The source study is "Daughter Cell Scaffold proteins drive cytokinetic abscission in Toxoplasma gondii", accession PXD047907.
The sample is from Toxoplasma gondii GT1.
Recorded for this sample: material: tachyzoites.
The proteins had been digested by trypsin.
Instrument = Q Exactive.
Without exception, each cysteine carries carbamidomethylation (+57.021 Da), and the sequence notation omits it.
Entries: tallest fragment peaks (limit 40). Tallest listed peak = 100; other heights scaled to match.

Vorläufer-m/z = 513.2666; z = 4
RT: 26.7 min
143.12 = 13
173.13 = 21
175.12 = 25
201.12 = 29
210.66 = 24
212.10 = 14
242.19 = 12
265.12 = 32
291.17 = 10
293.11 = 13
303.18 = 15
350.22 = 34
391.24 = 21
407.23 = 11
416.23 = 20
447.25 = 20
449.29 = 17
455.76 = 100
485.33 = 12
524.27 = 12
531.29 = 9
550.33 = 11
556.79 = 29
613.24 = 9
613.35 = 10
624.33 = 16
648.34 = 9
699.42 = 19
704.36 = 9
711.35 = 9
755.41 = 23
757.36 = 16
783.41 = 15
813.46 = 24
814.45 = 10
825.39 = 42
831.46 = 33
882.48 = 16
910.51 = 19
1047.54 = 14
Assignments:
175.12  y1+
699.42  y6+
813.46  y7+
407.23  y7++
910.51  y8+
455.76  y8++
556.79  y10++
350.22  b3+
449.29  b4+
550.33  b5+
825.39  b7+
447.25  y8-NH3++
173.13  internal VT-CO
201.12  internal VT
212.10  internal PN
Best candidate: VLHVTCDISDPNGKPLER
Probability: 0.99
Chemical formula: C87H144N26O29S; Precursor mass error: +2.9 ppm; Share of listed intensity explained: 52%; Bonds covered: 9 of 17; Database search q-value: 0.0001; Protein match: Lengsin (TGGT1_273490, S7WJT1); Observed mass: 2049.037 Da